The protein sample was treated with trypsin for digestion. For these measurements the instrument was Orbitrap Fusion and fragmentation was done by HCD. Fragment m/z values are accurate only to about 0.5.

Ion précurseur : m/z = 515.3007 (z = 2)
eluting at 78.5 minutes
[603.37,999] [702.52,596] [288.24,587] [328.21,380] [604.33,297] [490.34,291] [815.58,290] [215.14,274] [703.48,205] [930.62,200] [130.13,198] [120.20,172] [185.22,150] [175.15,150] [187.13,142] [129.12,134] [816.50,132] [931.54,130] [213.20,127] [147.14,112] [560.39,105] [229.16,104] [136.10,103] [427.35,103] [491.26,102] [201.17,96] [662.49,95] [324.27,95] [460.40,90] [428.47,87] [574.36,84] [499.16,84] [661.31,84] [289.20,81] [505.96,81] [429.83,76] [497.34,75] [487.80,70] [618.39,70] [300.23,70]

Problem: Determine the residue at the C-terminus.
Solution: R, that is, arginine.

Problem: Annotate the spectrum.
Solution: 175.15 [y1], 288.24 [y2], 490.34 [y4], 603.37 [y5], 702.52 [y6], 815.58 [y7], 930.62 [y8], 215.14 [b2], 328.21 [b3], 427.35 [b4], 187.13 [a2], 300.23 [a3], 491.26 [y4 M+1], 604.33 [y5 M+1], 703.48 [y6 M+1], 816.50 [y7 M+1], 931.54 [y8 M+1]

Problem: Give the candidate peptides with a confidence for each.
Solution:
1. VDLVISDLR (0.99)

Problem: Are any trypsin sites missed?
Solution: Zero.

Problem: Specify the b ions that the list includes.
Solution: b2, b3 and b4.